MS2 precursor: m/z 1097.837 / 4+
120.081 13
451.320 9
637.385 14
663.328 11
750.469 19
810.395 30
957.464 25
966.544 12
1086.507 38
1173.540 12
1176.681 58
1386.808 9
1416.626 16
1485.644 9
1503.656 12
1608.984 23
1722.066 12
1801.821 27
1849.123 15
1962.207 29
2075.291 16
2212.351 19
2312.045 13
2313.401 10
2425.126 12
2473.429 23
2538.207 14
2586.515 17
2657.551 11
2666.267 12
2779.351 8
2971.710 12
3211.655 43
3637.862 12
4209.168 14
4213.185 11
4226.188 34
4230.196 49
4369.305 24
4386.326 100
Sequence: [+304.2071]-DENFFESQDSINALC[+57.0215]THLLQLK[+304.2071]PITDLGEK[+304.2071] (confident, 99%)
Modifications: a TMTpro tag on the N-terminus, carbamidomethylation on C15, a TMTpro tag on K22 and a TMTpro tag on K30
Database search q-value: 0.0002
Order taken from the database: D1-N3, Q8-D9, N12-A13, L14-Q20, P23-I24, T25-D26, G28-E29
Matched peaks:
mz,ion
451.320,y1+ +K[+304.2071]
637.385,y3+ +GE
750.469,y4+ +L
966.544,y6+ +TD
1176.681,y8+ +PI
1608.984,y9+ +K[+304.2071]
1722.066,y10+ +L
1386.808,y19++
663.328,b3+ +[+304.2071]-DEN
810.395,b4+ +F
957.464,b5+ +F
1086.507,b6+ +E
1173.540,b7+ +S
1416.626,b9+ +QD
1503.656,b10+ +S
1801.821,b13+ +INA
1485.644,b10-H2O+
120.081,immonium F

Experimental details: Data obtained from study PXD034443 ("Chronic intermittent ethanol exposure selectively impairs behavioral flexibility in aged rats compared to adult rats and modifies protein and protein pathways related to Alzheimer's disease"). Derived from Rattus norvegicus. Sample conditions: material: hippocampus; time: aged (70 weeks old at start); tmt mix: ethanol gavage and water gavage rats; fraction: 7. Peptides were produced with trypsin as the protease. Note that the instrument was Q Exactive HF.